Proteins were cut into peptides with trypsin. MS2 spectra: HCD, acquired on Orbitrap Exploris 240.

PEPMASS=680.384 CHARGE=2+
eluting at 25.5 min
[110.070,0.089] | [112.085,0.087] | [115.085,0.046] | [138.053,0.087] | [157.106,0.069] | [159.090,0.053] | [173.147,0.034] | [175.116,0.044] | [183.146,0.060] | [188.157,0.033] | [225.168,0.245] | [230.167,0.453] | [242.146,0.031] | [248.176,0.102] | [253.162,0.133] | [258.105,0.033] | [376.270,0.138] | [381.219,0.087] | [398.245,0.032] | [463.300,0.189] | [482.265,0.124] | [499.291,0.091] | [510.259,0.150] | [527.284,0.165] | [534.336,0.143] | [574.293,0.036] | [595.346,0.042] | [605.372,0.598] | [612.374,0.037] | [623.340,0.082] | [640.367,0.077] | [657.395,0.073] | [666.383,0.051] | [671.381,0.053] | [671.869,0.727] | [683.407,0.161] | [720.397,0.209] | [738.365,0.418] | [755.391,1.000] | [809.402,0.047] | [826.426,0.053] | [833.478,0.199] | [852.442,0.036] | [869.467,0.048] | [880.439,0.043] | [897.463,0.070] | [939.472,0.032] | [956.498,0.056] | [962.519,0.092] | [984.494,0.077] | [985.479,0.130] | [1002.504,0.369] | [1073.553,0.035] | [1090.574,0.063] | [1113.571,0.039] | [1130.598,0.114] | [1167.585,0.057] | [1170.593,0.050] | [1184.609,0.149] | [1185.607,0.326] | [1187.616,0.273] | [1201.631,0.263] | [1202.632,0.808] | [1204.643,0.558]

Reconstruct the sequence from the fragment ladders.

From precursor m/z 680.384 and charge 2+, the neutral mass comes to 1358.753 Da.

With water plus a proton (19.018) as the starting point, the y ladder from the C-terminus reads:
y1 376.270: +357.252 = K(+229.16)
y2 463.300: +87.030 = S
y3 534.336: +71.036 = A
y4 605.372: +71.036 = A
y5 720.397: +115.025 = D
y6 833.478: +113.081 = L/I
y7 962.519: +129.041 = E
y8 1090.574: +128.055 = Q
Subtract the last y ion from the whole peptide (MH+): 269.19 = possibly L/I + R (order not shown)

Take a proton (1.007) as the start and read the b series from the N-terminus:
b? 398.245: +397.238 = a stretch that the mass alone does not identify
b? 527.284: +129.039 = E
b? 640.367: +113.083 = L/I
b? 755.391: +115.024 = D
b? 826.426: +71.035 = A
b? 897.463: +71.037 = A
b? 984.494: +87.031 = S
From the final b ion to the full peptide (MH+, water subtracted): 357.26 = K(+229.16)

Sequence with mass gaps: <gap 269.19>QELDAASK[+229.1629]. Any L could be I.

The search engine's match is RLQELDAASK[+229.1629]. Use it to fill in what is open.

RL weighs 269.185, for the gap of 269.19.
The whole peptide comes to 1358.772 Da, against 1358.753 measured.

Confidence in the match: 99%
Peaks accounted for: b6 (755.39) | p-NH3++ (671.87) | y4 (605.37) | tag ion (230.17) | b6-NH3 (738.37) | y5 (720.40) | y6 (833.48) | y2 (463.30) | b4 (527.28) | b4-NH3 (510.26) | y3 (534.34) | y1 (376.27) | b2-NH3 (253.16) | y7 (962.52) | a4 (499.29) | Imm-R-NH3 (112.09) | b3-NH3 (381.22) | b5-NH3 (623.34) | b9 (984.49) | b5 (640.37) | b8 (897.46) | y8 (1090.57) | a9 (956.50) | b7 (826.43) | p-H2O++ (671.38) | a8 (869.47) | b7-NH3 (809.40) | b8-NH3 (880.44) | a5 (612.37) | y8-NH3 (1073.55) | internal QE (258.11) | b3 (398.25) | internal LQ (242.15)